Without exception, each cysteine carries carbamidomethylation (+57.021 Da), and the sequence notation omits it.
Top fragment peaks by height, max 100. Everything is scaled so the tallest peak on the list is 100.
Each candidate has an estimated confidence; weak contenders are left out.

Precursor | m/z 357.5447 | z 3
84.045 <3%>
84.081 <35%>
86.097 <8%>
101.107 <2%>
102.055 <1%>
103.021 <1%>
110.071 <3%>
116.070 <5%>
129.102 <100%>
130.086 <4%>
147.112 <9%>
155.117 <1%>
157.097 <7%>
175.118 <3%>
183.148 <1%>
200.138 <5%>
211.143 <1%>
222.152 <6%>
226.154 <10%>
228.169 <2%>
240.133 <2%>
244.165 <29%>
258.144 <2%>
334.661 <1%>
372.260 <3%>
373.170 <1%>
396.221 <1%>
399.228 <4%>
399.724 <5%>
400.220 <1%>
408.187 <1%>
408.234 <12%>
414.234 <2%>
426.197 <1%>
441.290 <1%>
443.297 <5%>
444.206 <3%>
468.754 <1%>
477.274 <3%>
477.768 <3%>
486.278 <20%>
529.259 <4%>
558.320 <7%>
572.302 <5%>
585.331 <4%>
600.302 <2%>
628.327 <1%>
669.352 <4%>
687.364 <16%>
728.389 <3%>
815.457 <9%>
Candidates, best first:
- VGVKEDAKPK (99%)
PTMs: none | Error: -0.8 ppm | Residues the ladder does not order: none
Identified fragments:
147.112: y1 +K
244.165: y2 +P
372.260: y3 +K
443.297: y4 +A
222.152: y4(2+)
558.320: y5 +D
687.364: y6 +E
815.457: y7 +K
408.234: y7(2+)
486.278: y9(2+) +GV
157.097: b2 +VG
628.327: b6
414.234: b8(2+) +AK
130.086: y1-NH3
226.154: y2-H2O
669.352: y6-H2O
399.228: y7-H2O(2+)
399.724: y7-NH3(2+)
477.274: y9-H2O(2+)
477.768: y9-NH3(2+)
129.102: a2
228.169: a3
200.138: int AK
240.133: int KE-H2O
258.144: int KE
373.170: int KED
444.206: int KEDA
84.045: immonium E-H2O
84.081: immonium K-NH3
101.107: immonium K
102.055: immonium E

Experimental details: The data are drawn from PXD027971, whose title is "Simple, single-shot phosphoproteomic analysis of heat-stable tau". Species in the dataset: Macaca mulatta and Rattus norvegicus. Peptides were generated by digestion with trypsin. The spectra were recorded on Q Exactive.